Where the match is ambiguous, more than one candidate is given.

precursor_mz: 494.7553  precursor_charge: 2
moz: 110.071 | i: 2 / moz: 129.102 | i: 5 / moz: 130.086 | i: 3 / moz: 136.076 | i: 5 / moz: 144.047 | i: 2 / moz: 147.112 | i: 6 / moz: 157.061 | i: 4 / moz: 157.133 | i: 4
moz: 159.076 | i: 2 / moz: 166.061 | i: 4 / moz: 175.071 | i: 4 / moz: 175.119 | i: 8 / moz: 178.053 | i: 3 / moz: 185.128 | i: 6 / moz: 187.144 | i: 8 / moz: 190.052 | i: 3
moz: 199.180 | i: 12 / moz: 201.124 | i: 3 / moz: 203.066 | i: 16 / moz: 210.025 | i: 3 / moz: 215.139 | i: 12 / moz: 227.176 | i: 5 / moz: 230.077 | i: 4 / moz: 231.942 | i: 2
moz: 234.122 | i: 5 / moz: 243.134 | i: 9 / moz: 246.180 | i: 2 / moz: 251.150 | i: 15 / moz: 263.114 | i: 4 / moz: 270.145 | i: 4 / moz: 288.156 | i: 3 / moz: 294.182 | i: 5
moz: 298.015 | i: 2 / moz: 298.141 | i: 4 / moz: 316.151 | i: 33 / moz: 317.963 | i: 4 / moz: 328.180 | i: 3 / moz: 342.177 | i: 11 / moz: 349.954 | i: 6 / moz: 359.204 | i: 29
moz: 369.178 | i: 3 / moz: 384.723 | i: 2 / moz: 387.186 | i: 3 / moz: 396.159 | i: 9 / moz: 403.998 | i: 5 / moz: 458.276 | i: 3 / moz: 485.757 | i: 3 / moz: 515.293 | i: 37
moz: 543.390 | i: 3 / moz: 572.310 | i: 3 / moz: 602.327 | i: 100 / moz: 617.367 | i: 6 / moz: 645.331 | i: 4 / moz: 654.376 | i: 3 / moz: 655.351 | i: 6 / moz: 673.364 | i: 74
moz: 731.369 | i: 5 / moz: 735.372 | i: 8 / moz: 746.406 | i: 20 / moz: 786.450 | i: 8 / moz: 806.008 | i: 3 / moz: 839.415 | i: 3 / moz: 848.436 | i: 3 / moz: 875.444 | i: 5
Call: SDLASGVPSR
Match confidence: near certain, 99%
Modifications: none
Calculated mass: 987.4985 Da
Mass error: -2.5 ppm
Explained intensity: 62%
Cleavages seen: 7 of 9
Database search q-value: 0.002
Precursor neutral mass: 987.496 Da
Order taken from the database: S1-D2, P8-S9
Ions assigned: {"y1+ +R": 175.12, "y3+ +PS": 359.20, "y4+ +V": 458.28, "y5+ +G": 515.29, "y6+ +S": 602.33, "y7+ +A": 673.36, "y8+ +L": 786.45, "b2+ +SD": 203.07, "b3+ +L": 316.15, "b4+ +A": 387.19, "y3-NH3+": 342.18, "y7-H2O+": 655.35, "y7-H2O++": 328.18, "y8-H2O++": 384.72, "b3-H2O+": 298.14, "b4-H2O+": 369.18, "a2+": 175.07, "a3+": 288.16, "parent-H2O++": 485.76, "LA-CO internal": 157.13, "AS internal": 159.08, "LA internal": 185.13}

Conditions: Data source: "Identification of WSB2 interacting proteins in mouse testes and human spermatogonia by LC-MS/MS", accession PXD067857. Species listed for the study: Homo sapiens and Mus musculus. Recorded for this sample: material: spermatogonia cell line lysate; treatment: control IgG pull-down. Digestion of the proteins employed trypsin. MS/MS acquired on Orbitrap Fusion Lumos. Note that fragments of known charge are reported as if singly charged.